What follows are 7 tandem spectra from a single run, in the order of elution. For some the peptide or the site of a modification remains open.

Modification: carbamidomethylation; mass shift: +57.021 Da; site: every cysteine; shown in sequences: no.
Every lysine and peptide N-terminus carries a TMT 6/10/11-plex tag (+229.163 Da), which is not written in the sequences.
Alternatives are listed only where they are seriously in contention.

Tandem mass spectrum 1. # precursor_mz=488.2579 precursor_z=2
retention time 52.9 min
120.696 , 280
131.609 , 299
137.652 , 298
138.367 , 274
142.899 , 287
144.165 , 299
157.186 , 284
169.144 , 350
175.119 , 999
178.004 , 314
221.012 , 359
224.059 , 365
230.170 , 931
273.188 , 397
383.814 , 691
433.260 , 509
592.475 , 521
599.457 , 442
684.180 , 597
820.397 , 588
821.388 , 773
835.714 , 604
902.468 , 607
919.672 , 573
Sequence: no confident match

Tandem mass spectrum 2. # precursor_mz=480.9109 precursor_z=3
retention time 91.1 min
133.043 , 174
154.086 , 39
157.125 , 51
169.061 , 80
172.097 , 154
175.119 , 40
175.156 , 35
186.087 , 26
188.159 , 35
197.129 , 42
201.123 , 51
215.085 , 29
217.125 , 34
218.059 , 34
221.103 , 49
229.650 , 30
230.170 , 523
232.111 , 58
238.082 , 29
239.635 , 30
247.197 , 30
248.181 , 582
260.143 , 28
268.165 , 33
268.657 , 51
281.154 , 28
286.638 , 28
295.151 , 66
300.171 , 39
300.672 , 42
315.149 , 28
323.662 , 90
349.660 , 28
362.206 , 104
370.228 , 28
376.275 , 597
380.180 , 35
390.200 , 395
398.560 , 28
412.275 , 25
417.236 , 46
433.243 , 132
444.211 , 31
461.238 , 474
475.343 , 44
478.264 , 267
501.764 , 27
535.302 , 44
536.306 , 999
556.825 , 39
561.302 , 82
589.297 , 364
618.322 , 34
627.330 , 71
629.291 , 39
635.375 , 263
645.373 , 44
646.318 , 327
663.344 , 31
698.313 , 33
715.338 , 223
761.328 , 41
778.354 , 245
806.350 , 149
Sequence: CAQGCVCK (confidence 99%)
PTMs: only the fixed ones
Chemical formula: C52[13C]8H103N15[15N]2O17S3
Intensity explained: 64%
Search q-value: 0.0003
Residues whose order the peaks leave open: none
Identified fragments: [(376.275, "y1+"), (536.306, "y2+"), (268.657, "y2++"), (635.375, "y3+"), (390.200, "b1+"), (461.238, "b2+"), (589.297, "b3+"), (646.318, "b4+"), (806.350, "b5+"), (260.143, "y2-NH3++"), (629.291, "b4-NH3+"), (362.206, "a1+"), (433.243, "a2+"), (561.302, "a3+"), (618.322, "a4+"), (778.354, "a5+"), (186.087, "int(QG)"), (218.059, "int(GC)"), (133.043, "immonium C(cam)"), (230.170, "intact tag")]

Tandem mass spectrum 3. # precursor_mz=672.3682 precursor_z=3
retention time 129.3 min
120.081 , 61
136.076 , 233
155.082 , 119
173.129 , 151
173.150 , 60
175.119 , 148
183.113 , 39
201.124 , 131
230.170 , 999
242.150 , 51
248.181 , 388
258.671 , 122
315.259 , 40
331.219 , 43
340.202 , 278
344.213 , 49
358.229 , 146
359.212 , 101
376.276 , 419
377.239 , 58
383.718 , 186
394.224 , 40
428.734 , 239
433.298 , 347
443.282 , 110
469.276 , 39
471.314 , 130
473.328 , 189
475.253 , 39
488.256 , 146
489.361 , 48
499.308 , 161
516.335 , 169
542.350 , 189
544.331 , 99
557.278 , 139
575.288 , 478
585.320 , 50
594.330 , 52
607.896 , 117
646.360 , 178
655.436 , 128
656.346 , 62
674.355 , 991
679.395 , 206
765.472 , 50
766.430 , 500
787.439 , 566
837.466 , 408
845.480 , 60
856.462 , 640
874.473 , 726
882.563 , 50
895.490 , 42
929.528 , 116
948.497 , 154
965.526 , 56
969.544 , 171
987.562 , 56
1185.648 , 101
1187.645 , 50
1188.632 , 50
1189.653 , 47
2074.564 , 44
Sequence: unassigned

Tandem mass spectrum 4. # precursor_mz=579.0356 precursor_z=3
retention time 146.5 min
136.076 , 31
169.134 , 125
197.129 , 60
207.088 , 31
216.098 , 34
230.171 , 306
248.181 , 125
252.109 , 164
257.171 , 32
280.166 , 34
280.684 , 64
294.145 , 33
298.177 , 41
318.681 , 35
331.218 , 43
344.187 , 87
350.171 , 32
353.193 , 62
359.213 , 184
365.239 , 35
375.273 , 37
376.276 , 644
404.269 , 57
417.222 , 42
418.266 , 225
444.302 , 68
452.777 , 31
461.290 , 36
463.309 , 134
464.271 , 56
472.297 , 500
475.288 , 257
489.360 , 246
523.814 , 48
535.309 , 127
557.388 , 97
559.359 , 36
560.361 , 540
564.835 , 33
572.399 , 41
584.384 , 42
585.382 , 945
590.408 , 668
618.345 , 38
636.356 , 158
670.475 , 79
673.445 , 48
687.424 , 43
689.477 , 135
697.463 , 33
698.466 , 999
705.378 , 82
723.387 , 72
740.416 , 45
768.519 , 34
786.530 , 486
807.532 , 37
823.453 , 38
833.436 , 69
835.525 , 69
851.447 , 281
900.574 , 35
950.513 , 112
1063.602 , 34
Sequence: ELILHNPVTLK (confidence 99%)
PTMs: only the fixed ones
Chemical formula: C75[13C]8H141N17[15N]2O20
Intensity explained: 70%
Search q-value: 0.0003
Protein: Probable ATP-dependent RNA helicase DDX56 (DDX56, Q9NY93)
Residues whose order the peaks leave open: none
Identified fragments: [(376.276, "y1+"), (489.360, "y2+"), (590.408, "y3+"), (689.477, "y4+"), (786.530, "y5+"), (900.574, "y6+"), (359.213, "b1+"), (472.297, "b2+"), (585.382, "b3+"), (698.466, "b4+"), (835.525, "b5+"), (418.266, "b5++"), (475.288, "b6++"), (523.814, "b7++"), (572.399, "y3-H2O+"), (768.519, "y5-H2O+"), (564.835, "b8-NH3++"), (331.218, "a1+"), (444.302, "a2+"), (557.388, "a3+"), (670.475, "a4+"), (807.532, "a5+"), (169.134, "int(PV-CO)"), (197.129, "int(PV)"), (252.109, "int(HN)"), (280.166, "int(PVT-H2O)"), (298.177, "int(PVT)"), (230.171, "intact tag")]

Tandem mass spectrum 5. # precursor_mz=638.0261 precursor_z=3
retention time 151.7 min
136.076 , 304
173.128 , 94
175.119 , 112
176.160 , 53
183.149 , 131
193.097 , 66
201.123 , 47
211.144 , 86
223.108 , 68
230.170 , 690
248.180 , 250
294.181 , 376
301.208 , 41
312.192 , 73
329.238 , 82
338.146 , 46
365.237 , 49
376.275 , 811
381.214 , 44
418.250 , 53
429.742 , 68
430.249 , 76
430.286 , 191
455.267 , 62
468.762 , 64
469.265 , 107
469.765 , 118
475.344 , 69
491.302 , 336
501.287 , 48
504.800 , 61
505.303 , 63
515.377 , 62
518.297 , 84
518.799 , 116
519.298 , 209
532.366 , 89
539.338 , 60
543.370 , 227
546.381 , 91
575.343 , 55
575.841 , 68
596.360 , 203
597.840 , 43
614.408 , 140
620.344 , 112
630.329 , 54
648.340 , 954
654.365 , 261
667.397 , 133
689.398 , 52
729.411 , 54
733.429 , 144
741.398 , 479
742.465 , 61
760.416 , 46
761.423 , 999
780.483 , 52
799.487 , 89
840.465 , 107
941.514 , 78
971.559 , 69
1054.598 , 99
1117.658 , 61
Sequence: STTELPLTVSYDK (confidence 99%)
PTMs: only the fixed ones
Chemical formula: C80[13C]8H144N16[15N]2O28
Intensity explained: 67%
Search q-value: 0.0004
Protein: Lipid scramblase CLPTM1L (CLPTM1L, Q96KA5)
Residues whose order the peaks leave open: S1-T2
Identified fragments: [(376.275, "y1+"), (491.302, "y2+"), (654.365, "y3+"), (741.398, "y4+"), (840.465, "y5+"), (941.514, "y6+"), (1054.598, "y7+"), (418.250, "b2+"), (519.298, "b3+"), (648.340, "b4+"), (761.423, "b5+"), (971.559, "b7+"), (518.799, "y7-H2O++"), (501.287, "b3-H2O+"), (630.329, "b4-H2O+"), (620.344, "a4+"), (733.429, "a5+"), (173.128, "int(TV-CO)"), (183.149, "int(LP-CO)"), (201.123, "int(TV)"), (211.144, "int(LP)"), (294.181, "int(PLT-H2O)"), (312.192, "int(PLT)"), (136.076, "immonium Y"), (230.170, "intact tag")]

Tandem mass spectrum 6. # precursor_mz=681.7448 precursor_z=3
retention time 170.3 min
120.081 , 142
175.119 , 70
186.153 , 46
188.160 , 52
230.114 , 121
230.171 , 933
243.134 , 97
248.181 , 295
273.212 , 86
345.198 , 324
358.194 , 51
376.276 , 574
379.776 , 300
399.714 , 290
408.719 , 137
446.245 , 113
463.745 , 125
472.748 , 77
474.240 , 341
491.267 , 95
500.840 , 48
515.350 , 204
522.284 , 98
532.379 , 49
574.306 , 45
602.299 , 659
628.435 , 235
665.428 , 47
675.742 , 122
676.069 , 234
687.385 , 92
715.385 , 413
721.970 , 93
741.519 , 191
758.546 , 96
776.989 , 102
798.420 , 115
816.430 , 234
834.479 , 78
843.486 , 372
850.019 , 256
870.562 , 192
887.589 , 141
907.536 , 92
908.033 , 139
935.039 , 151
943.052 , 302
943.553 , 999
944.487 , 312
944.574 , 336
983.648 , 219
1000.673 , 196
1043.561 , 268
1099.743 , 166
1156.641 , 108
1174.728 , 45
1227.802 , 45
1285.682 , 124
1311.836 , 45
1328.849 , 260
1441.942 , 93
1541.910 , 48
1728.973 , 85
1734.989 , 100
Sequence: DEQITQVLELLRK (confidence 99%)
PTMs: only the fixed ones
Chemical formula: C85[13C]8H161N21[15N]2O27
Intensity explained: 65%
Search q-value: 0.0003
Protein: GTPase IMAP family member 8 (GIMAP8, Q8ND71)
Residues whose order the peaks leave open: none
Identified fragments: [(376.276, "y1+"), (532.379, "y2+"), (758.546, "y4+"), (379.776, "y4++"), (887.589, "y5+"), (1000.673, "y6+"), (500.840, "y6++"), (1099.743, "y7+"), (1227.802, "y8+"), (1328.849, "y9+"), (1441.942, "y10+"), (850.019, "y12++"), (345.198, "b1+"), (474.240, "b2+"), (602.299, "b3+"), (715.385, "b4+"), (816.430, "b5+"), (944.487, "b6+"), (1043.561, "b7+"), (1156.641, "b8+"), (1285.682, "b9+"), (834.479, "b12++"), (515.350, "y2-NH3+"), (628.435, "y3-NH3+"), (741.519, "y4-NH3+"), (870.562, "y5-NH3+"), (983.648, "y6-NH3+"), (776.989, "y11-NH3++"), (798.420, "b5-H2O+"), (446.245, "a2+"), (574.306, "a3+"), (687.385, "a4+"), (675.742, "parent-H2O+++"), (676.069, "parent-NH3+++"), (230.114, "int(TQ)"), (243.134, "int(LE)"), (230.171, "intact tag")]

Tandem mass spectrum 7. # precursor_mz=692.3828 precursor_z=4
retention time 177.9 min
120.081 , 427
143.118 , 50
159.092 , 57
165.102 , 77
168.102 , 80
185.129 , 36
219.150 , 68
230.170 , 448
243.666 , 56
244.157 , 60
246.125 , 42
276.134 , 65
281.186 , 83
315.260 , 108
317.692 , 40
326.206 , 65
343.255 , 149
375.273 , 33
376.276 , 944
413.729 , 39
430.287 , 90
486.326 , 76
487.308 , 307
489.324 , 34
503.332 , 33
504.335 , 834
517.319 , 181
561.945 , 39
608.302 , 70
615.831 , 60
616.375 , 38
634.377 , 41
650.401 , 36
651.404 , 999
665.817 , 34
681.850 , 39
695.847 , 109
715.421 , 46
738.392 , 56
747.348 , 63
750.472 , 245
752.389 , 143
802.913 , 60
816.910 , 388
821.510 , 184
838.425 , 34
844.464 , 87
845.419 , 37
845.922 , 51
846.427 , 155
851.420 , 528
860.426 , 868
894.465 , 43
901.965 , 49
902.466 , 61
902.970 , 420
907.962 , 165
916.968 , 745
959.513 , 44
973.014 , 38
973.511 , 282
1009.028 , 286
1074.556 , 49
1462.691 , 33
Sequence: ISSPTETERCIESLIAVFQK (confidence 99%)
PTMs: only the fixed ones
Chemical formula: C116[13C]8H206N28[15N]2O38S
Intensity explained: 82%
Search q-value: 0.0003
Protein: Protein S100-A11 (S100A11, P31949)
Residues whose order the peaks leave open: P4-T5, T7-E8
Identified fragments: [(376.276, "y1+"), (504.335, "y2+"), (651.404, "y3+"), (326.206, "y3++"), (750.472, "y4+"), (821.510, "y5+"), (343.255, "b1+"), (430.287, "b2+"), (517.319, "b3+"), (715.421, "b5+"), (844.464, "b6+"), (1074.556, "b8+"), (615.831, "b9++"), (695.847, "b10++"), (752.389, "b11++"), (816.910, "b12++"), (860.426, "b13++"), (916.968, "b14++"), (973.511, "b15++"), (1009.028, "b16++"), (486.326, "y2-H2O+"), (487.308, "y2-NH3+"), (244.157, "y2-NH3++"), (634.377, "y3-NH3+"), (317.692, "y3-NH3++"), (851.420, "b13-H2O++"), (907.962, "b14-H2O++"), (315.260, "a1+"), (489.324, "a3+"), (185.129, "int(IA)"), (276.134, "int(FQ)"), (120.081, "immonium F"), (230.170, "intact tag")]

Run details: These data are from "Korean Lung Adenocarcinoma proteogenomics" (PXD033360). Derived from Homo sapiens. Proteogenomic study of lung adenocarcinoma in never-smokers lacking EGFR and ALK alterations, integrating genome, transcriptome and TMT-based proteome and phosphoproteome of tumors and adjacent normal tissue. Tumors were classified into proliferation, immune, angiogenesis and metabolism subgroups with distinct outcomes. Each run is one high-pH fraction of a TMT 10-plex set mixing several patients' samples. Conditions of this sample: material: lung tissue; clinical group: never-smoker lung adenocarcinoma without EGFR or ALK alteration; extract: tryptic peptides, high-pH reversed-phase fraction, global proteome; fraction: 18. Cleavage enzyme: trypsin. Fragmentation by HCD; spectra measured on Q Exactive.